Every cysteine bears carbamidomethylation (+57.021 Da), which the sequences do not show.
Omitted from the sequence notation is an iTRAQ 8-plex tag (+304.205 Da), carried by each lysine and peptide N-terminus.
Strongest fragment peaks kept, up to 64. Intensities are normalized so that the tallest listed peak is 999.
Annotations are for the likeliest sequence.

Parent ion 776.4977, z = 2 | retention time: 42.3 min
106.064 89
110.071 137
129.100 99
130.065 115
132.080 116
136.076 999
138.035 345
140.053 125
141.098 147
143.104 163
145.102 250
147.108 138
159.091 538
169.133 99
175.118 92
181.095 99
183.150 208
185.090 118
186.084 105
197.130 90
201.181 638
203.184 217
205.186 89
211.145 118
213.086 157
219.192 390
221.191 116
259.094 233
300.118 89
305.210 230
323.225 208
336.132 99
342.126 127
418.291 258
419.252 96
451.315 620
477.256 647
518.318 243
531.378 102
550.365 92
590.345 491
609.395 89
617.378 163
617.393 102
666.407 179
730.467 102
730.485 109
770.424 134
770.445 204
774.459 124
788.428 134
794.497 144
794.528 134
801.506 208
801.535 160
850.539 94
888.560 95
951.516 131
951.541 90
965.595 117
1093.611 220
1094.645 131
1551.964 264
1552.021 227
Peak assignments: 451.315 -> y1; 418.291 -> b1; 531.378 -> b2; 774.459 -> b4; 305.210 -> tag ion
ID: LLNELLTK
Certainty: fairly confident, 90%
Alternative assignments: none
Modified residues: only the fixed ones
Chemical formula: C57[13C]14H126N16[15N]2O19
Share of listed intensity explained: 11%
Bonds covered: 4 of 7
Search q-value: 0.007
Measured neutral mass: 1550.981 Da
Order not shown by the fragments: N3-E4, L5-T7

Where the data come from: Biological source: Arachis hypogaea. Experimental condition: run type: fraction series; material: shell; extract: high-pH reversed-phase peptide fraction; itraq channels: mixed treatment conditions. The protein sample was treated with trypsin for digestion. MS/MS acquired on TripleTOF 5600.